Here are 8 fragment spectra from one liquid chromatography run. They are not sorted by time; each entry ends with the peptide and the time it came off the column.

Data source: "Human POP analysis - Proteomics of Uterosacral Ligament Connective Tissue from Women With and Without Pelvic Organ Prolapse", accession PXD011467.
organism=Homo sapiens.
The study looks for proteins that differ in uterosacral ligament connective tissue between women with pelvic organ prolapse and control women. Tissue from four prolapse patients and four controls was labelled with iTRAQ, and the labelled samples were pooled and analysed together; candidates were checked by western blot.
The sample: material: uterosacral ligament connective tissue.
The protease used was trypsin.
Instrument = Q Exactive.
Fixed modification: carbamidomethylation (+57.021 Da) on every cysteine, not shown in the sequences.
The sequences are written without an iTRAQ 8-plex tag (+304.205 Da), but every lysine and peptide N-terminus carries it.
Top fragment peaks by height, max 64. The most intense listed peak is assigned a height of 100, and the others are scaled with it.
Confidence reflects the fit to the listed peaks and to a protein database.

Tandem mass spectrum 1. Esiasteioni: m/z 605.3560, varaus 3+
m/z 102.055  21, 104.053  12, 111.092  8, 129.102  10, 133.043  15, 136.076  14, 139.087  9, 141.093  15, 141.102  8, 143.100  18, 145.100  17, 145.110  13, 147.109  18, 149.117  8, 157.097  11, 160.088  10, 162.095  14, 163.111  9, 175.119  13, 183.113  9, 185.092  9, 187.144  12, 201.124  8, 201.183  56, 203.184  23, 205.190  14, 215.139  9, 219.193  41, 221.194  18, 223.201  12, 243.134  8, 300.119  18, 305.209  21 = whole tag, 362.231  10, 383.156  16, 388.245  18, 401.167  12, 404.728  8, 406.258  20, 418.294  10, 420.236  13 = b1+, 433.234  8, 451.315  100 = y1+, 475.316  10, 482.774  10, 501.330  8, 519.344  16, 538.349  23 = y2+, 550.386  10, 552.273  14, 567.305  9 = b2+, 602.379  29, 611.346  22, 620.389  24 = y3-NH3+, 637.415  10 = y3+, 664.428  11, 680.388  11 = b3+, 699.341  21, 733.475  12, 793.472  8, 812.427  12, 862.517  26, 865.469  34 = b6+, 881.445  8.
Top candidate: DFLAGGVAAAVSK (almost certain, 99%)
tR = 54.2 min

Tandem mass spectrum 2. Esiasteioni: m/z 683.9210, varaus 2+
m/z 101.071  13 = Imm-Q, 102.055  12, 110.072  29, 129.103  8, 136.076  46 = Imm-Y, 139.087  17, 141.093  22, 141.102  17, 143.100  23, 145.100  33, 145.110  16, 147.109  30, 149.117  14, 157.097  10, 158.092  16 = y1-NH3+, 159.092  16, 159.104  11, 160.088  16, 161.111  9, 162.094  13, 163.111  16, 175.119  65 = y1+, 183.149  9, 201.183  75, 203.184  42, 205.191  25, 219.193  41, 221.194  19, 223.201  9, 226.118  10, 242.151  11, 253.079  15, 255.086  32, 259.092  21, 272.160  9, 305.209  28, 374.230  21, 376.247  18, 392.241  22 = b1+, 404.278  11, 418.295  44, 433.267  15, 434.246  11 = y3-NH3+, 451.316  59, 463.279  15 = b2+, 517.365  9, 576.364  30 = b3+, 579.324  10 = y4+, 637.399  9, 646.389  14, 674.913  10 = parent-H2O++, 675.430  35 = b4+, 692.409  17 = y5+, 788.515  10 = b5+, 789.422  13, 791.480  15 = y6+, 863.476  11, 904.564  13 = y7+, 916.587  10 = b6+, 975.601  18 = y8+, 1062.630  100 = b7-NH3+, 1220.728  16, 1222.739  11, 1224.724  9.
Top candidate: SALVLQYLR (almost certain, 99%)
tR = 64.8 min

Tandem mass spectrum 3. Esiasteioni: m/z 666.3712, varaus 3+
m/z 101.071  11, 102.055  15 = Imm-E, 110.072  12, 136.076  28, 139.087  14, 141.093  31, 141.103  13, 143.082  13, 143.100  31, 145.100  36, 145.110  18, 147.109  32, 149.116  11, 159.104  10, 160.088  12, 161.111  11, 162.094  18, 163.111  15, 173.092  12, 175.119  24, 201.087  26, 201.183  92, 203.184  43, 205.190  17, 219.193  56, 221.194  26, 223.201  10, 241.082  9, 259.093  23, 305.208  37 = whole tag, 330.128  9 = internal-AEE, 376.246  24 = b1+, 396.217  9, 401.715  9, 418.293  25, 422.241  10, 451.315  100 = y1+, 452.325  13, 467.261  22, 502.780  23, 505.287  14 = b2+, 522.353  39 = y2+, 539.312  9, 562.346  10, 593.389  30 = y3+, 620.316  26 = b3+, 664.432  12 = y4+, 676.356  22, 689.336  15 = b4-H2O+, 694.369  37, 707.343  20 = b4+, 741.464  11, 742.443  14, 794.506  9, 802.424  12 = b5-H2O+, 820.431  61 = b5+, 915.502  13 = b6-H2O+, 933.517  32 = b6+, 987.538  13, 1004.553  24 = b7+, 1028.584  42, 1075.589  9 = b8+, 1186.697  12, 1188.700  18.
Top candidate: AEDSLLAAEEAAAK (almost certain, 99%)
tR = 44.5 min

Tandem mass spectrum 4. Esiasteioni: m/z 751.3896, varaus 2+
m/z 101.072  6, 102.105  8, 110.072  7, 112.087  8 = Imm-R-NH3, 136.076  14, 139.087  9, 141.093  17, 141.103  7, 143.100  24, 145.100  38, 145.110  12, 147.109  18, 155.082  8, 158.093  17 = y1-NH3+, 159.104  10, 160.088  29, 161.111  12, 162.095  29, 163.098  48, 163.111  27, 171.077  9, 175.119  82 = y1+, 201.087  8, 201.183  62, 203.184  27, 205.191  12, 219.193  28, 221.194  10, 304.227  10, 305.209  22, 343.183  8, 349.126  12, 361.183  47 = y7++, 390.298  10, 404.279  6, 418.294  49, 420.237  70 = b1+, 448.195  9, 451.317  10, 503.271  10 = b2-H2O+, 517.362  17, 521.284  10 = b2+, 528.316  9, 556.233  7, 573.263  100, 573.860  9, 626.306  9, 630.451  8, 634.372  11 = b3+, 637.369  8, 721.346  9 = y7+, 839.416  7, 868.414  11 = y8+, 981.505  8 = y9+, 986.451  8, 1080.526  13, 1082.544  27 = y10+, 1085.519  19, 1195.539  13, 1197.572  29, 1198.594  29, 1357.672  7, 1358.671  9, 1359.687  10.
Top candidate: DTLFTAESGTR (almost certain, 99%)
Probable co-eluting peptide: IVLANDPDADR, 2+, precursor 751.91. Ions: b2+ 517.362, y5+ 573.263, b3+ 630.451, y9+ 986.451, y10+ 1085.519
tR = 38.3 min

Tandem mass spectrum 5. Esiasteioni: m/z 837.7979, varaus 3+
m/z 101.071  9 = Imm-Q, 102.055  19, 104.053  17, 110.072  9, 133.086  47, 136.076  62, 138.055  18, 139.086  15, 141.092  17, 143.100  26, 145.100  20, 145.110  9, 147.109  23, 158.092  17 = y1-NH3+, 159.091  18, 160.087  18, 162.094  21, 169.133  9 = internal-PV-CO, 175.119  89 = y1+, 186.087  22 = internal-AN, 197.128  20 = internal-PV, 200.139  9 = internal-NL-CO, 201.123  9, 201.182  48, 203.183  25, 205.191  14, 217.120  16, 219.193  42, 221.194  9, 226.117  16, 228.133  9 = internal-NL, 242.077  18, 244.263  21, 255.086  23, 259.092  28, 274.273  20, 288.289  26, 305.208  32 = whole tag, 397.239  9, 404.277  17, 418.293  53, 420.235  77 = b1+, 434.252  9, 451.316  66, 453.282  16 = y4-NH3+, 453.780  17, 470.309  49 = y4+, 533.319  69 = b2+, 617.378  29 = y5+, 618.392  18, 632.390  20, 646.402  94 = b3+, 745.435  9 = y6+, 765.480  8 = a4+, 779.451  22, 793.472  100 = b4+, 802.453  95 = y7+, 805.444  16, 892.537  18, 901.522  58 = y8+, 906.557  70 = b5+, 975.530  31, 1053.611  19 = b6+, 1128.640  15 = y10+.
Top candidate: DILFLFDGSANLVGQFPVVR (almost certain, 99%)
tR = 109.5 min

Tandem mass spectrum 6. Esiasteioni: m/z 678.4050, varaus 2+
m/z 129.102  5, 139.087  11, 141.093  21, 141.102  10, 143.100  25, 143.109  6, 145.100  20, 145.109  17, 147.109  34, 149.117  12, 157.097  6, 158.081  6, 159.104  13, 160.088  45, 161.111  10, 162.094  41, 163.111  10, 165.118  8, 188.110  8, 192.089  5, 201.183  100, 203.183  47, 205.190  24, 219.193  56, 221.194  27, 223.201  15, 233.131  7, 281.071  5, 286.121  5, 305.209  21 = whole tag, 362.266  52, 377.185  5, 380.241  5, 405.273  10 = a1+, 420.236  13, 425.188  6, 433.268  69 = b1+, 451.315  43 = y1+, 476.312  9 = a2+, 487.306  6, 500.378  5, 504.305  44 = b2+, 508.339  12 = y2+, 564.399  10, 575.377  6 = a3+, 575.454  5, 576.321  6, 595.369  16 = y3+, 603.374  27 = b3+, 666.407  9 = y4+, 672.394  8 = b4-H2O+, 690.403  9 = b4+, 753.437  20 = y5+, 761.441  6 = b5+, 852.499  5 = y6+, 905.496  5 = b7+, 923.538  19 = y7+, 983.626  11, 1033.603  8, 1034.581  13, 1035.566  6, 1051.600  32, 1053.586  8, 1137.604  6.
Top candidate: QAVSASGK (almost certain, 99%)
tR = 15.4 min

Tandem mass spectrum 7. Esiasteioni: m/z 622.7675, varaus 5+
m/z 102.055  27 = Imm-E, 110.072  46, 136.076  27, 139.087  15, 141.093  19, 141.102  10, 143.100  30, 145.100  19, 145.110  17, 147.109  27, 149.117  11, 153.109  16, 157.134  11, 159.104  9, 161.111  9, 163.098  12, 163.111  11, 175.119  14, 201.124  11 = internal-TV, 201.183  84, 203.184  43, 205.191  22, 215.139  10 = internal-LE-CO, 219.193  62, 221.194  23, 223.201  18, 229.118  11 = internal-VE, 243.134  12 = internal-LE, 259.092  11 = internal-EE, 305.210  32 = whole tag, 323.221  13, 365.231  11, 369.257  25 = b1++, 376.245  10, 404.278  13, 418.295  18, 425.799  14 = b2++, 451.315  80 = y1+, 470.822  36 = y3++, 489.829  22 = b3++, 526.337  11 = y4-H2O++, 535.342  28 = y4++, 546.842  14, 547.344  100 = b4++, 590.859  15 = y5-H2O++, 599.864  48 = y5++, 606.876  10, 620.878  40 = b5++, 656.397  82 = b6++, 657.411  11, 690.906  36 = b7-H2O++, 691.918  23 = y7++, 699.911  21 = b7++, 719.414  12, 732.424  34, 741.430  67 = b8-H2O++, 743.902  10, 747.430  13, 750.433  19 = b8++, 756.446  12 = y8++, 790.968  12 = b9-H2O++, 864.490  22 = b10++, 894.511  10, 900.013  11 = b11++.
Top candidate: KLQDFASTVEALEEGKK (almost certain, 99%)
tR = 65.7 min

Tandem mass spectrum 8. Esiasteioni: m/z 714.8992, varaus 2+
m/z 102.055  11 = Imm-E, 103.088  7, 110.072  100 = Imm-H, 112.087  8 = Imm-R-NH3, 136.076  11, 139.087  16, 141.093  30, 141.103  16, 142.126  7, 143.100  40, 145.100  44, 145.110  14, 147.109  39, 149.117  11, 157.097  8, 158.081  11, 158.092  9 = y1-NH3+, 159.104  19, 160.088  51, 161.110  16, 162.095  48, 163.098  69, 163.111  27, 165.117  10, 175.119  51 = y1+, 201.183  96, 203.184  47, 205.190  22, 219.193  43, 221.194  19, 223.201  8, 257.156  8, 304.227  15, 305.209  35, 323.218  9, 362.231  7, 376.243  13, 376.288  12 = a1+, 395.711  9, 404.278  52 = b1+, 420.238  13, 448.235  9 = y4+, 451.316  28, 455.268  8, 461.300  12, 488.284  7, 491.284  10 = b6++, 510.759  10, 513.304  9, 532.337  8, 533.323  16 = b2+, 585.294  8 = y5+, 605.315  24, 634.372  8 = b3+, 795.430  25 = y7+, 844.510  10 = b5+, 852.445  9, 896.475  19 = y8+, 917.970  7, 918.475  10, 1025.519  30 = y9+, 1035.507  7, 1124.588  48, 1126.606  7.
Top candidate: VETPLHMAAR (almost certain, 99%)
tR = 34.0 min